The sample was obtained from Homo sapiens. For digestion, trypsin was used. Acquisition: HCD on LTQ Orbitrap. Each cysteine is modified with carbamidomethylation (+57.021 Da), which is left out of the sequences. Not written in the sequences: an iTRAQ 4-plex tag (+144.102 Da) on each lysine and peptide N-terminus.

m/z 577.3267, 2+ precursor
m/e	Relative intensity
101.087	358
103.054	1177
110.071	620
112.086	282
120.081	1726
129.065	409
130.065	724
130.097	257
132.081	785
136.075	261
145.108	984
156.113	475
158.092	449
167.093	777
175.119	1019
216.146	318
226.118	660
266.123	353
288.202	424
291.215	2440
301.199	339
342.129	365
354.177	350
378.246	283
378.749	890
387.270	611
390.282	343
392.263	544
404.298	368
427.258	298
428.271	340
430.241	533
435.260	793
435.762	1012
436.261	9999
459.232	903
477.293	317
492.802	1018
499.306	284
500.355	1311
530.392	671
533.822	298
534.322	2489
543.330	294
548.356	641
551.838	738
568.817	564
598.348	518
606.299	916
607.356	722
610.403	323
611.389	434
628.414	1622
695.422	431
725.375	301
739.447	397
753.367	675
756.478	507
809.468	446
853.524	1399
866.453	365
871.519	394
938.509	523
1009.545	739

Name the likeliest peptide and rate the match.
AENFFILR
Chance of being right: 0.99

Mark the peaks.
  112.086 imm(R-NH3)
  120.081 imm(F)
  145.108 cleaved tag
  158.092 y1-NH3
  175.119 y1
  216.146 b1
  288.202 y2
  459.232 b3
  548.356 y4
  568.817 precursor-NH3²⁺
  606.299 b4
  695.422 y5
  725.375 a5
  753.367 b5
  809.468 y6
  866.453 b6
  938.509 y7

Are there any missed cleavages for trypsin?
Count: 0.